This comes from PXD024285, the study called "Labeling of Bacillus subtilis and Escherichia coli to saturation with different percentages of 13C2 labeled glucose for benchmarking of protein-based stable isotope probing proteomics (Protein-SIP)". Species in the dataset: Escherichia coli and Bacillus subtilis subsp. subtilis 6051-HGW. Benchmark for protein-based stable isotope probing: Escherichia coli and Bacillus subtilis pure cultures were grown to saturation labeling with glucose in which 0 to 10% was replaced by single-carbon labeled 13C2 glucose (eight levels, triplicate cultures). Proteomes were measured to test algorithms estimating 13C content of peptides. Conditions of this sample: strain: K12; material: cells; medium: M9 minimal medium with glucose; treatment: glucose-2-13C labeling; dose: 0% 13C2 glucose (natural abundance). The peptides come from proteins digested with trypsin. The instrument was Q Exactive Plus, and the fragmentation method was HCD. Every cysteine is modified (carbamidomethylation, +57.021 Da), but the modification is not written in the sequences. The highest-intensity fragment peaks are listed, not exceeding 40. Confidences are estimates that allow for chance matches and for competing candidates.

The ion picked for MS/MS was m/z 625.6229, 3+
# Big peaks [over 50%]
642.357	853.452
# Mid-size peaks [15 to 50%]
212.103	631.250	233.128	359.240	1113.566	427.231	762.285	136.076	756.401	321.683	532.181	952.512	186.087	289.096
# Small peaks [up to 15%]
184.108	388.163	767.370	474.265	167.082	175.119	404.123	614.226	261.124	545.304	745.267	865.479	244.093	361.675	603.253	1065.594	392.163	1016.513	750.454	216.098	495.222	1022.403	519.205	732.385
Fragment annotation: 175.119 y1 +R | 359.240 y3 +IA | 474.265 y4 +D | 545.304 y5 +A | 642.357 y6 +P | 321.683 y6(2+) | 756.401 y7 +N | 853.452 y8 +P | 427.231 y8(2+) | 1016.513 y9 +Y | 1113.566 y10 +P | 244.093 b2 +NE | 404.123 b3 +C | 532.181 b4 +Q | 631.250 b5 +V | 762.285 b6 +M | 1022.403 b8 +PY | 614.226 b5-NH3 | 745.267 b6-NH3 | 216.098 a2 | 603.253 a5 | 184.108 int(PN-CO) | 212.103 int(PN) | 233.128 int(PY-CO) | 261.124 int(PY) | 289.096 int(CQ) | 388.163 int(CQV) | 392.163 int(MPY) | 495.222 int(PNPAD) | 519.205 int(CQVM) | 136.076 Imm-Y
Call: NECQVMPYPNPADIAR
Confidence in the match: high
Could also be: none
Modified residues: only the fixed ones
Monoisotopic mass: 1873.8451 Da
Precursor mass error: +0.9 ppm
Share of listed intensity explained: 88%
Cleavages seen: 13 of 15
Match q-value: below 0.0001
Protein: Dipeptide-binding protein (dppA, P23847)
Taxon: Escherichia coli
Neutral mass: 1873.847 Da